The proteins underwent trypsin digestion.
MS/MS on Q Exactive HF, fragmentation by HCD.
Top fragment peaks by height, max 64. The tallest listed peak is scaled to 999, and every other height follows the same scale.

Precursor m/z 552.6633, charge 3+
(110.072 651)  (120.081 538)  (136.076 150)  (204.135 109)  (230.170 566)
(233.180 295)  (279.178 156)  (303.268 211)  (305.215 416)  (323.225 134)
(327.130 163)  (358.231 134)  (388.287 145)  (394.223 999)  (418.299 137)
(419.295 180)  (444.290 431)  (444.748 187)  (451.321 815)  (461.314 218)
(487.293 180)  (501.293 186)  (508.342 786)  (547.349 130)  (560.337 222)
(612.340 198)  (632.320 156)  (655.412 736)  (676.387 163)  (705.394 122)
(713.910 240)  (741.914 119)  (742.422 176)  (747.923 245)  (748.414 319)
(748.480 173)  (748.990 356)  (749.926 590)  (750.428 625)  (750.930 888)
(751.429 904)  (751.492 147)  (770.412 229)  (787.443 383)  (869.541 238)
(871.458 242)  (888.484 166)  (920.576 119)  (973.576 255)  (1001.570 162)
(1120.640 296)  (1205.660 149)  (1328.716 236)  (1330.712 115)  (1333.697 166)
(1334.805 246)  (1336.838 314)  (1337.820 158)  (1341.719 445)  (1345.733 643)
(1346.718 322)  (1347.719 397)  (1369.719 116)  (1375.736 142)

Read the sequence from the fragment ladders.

Neutral mass 1654.968 Da (precursor m/z 552.6633, 3+).

y-ion ladder, read starting at the C-terminus, from H2O plus a proton (19.018):
y1 451.321: +432.303 = K(+304.21)
y2 508.342: +57.021 = G
y3 655.412: +147.070 = F
y5 869.541: +214.129 = a gap, perhaps L/I + T
From the final y ion to the full peptide (MH+): 786.43 = an unread stretch

From a start of one proton (1.007), the b ions read from the N-terminal end:
b1 461.314: +460.307 = R with the terminal +304.21
b ion 787.443: +326.129 = a mass that would fit Y + Y
b ion 888.484: +101.041 = T
b ion 1001.570: +113.086 = L/I
b ion 1205.660: +204.090 = a gap, perhaps F + G
Interval from the last b ion to the full peptide (MH+ less H2O): 432.30 = K(+304.21)

These steps get as far as [TMTpro]-R(326.129 Da)TLFGK[TMTpro], leaving the gaps open. I and L are not distinguished.

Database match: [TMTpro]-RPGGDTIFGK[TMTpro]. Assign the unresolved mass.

326.129: PGGD, 326.123 by calculation
The peptide's calculated mass is 1654.965 Da.

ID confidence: 99%
Labelled peaks: 120.081 is immonium F; 305.215 is cleaved tag; 327.130 is PGGD internal; 394.223 is b5++; 444.748 is b6++; 451.321 is y1; 461.314 is b1; 501.293 is b7++; 508.342 is y2; 655.412 is y3; 770.412 is b5-NH3; 787.443 is b5; 869.541 is y5; 871.458 is b6-NH3; 888.484 is b6; 973.576 is a7; 1001.570 is b7; 1205.660 is b9